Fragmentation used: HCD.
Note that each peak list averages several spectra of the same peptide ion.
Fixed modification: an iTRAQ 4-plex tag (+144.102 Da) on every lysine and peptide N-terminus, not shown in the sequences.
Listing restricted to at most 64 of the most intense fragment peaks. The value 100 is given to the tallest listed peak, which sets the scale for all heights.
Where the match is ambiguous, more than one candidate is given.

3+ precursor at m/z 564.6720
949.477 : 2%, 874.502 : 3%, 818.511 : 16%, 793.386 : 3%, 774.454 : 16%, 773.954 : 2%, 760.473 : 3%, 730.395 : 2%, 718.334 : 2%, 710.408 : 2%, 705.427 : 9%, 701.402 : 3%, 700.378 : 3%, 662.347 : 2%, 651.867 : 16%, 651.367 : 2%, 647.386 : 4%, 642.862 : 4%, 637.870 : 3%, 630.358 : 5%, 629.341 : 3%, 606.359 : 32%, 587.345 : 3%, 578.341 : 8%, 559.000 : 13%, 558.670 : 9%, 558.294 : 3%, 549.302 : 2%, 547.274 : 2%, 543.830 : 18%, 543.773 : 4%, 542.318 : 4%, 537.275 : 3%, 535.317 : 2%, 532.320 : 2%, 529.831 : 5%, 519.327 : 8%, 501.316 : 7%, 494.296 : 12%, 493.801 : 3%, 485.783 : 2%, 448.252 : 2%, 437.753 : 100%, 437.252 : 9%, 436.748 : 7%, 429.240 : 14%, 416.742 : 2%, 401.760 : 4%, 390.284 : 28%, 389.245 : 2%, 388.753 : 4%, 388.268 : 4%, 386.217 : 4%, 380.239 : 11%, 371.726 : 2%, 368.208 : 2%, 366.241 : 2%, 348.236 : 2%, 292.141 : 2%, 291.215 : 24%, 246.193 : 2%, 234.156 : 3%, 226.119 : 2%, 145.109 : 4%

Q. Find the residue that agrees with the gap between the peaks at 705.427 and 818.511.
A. A gap of 113.084 fits leucine or isoleucine (L/I), residue mass 113.084.

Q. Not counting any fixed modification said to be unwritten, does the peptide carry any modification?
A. No, there is none to report.

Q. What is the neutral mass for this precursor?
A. M = (m/z − 1.00728) × 3 = 1690.994 Da.

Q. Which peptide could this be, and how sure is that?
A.
1) KRGEDIVSEVK, 0.99

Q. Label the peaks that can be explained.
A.
cleaved tag 145.109
y1 291.215
b4-NH3^2+ 371.726
b4^2+ 380.239
y2 390.284
b5-NH3^2+ 429.240
b5^2+ 437.753
b6-NH3^2+ 485.783
b6^2+ 494.296
y3-H2O 501.316
y3 519.327
b7-NH3^2+ 535.317
b7^2+ 543.830
p-H2O^3+ 558.670
p-NH3^3+ 559.000
b8-H2O^2+ 578.341
b8^2+ 587.345
y4 606.359
b9-H2O^2+ 642.862
b9^2+ 651.867
b10^2+ 701.402
y5 705.427
y6 818.511
b5 874.502

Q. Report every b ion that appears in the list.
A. b4, b5, b6, b7, b8, b9 and b10.

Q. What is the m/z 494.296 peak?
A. You are looking at b6^2+ at m/z 494.296, which corresponds to the first 6 residues (KRGEDI), charge 2+.

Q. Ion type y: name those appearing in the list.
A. y1, y2, y3, y4, y5 and y6.